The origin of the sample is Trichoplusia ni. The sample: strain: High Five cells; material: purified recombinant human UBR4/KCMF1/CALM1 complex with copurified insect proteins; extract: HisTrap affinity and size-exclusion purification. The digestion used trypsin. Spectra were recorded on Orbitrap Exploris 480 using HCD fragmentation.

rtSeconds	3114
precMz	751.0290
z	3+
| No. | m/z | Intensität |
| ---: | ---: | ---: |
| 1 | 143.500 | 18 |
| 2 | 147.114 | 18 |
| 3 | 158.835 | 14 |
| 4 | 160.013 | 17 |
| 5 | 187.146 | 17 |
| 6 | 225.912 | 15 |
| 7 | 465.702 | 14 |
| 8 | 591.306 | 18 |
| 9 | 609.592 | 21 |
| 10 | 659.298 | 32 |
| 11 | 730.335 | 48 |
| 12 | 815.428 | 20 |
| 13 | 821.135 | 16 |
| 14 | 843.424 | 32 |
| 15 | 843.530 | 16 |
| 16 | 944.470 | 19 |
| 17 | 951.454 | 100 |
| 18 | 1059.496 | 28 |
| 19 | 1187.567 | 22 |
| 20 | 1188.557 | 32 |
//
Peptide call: RNEC[Carbamidomethyl]VALTDQIGATMSDLEK (90%)
Modified residues: carbamidomethylation on C4
Precursor error: +1.4 ppm
Intensity explained: 65%
Source protein: Conserved oligomeric Golgi complex subunit 3 (LOC113496363, A0A7E5VSN1)
Location: 104-123
Residues whose order the peaks leave open: R1-V5, G12-M15, S16-E19
Peaks accounted for: y1 (147.114); y5 (591.306); b5 (659.298); b6 (730.335); a7 (815.428); b7 (843.424); b8 (944.470); y9 (951.454); b9 (1059.496); b10 (1187.567)